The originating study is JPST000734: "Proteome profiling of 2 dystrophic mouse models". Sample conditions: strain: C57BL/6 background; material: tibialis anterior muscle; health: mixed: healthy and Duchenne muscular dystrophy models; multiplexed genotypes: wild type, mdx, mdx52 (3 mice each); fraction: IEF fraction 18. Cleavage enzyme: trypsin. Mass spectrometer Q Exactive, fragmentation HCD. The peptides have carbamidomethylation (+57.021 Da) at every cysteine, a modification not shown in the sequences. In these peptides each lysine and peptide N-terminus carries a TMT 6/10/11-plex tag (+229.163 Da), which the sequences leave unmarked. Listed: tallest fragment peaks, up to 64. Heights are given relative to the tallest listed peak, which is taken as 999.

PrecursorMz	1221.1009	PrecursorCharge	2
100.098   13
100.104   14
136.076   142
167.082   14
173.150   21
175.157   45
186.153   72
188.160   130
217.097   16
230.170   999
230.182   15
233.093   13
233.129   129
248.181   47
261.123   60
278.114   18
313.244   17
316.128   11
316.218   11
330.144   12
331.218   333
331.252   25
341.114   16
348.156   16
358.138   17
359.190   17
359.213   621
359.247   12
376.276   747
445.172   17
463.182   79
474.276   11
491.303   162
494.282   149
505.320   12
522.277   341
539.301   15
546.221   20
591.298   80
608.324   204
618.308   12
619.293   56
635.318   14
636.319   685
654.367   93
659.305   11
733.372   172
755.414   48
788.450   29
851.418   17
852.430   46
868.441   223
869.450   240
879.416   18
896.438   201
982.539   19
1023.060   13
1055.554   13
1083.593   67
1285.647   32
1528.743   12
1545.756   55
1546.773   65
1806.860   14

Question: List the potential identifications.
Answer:
1. EYNPYPYSDTINTYDK, 99%

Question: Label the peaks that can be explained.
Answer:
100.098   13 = ?
100.104   14 = ?
136.076   142 = Imm-Y
167.082   14 = ?
173.150   21 = ?
175.157   45 = ?
186.153   72 = ?
188.160   130 = ?
217.097   16 = ?
230.170   999 = tag ion
230.182   15 = ?
233.093   13 = ?
233.129   129 = internal PY-CO
248.181   47 = ?
261.123   60 = internal PY
278.114   18 = internal YN
313.244   17 = ?
316.128   11 = ?
316.218   11 = ?
330.144   12 = internal PYS-H2O
331.218   333 = a_1
331.252   25 = ?
341.114   16 = ?
348.156   16 = internal PYS
358.138   17 = ?
359.190   17 = ?
359.213   621 = b_1
359.247   12 = y_1-NH3
376.276   747 = y_1
445.172   17 = ?
463.182   79 = internal PYSD
474.276   11 = y_2-NH3
491.303   162 = y_2
494.282   149 = a_2
505.320   12 = ?
522.277   341 = b_2
539.301   15 = ?
546.221   20 = ?
591.298   80 = y_8-NH3++
608.324   204 = a_3
618.308   12 = b_3-H2O
619.293   56 = b_3-NH3
635.318   14 = ?
636.319   685 = b_3
654.367   93 = y_3
659.305   11 = ?
733.372   172 = b_4
755.414   48 = y_4
788.450   29 = ?
851.418   17 = ?
852.430   46 = y_5-NH3
868.441   223 = a_5
869.450   240 = y_5
879.416   18 = b_5-NH3
896.438   201 = b_5
982.539   19 = y_6
1023.060   13 = ?
1055.554   13 = ?
1083.593   67 = y_7
1285.647   32 = y_9
1528.743   12 = y_11-NH3
1545.756   55 = y_11
1546.773   65 = y_11 isotope
1806.860   14 = ?

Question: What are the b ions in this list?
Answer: b1, b2, b3, b4 and b5.

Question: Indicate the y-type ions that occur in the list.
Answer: y1, y2, y3, y4, y5, y6, y7, y9 and y11.

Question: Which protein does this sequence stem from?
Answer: CLIP-associating protein 1 (Clasp1, Q80TV8), residues 1260 to 1275.

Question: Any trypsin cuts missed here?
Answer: Zero.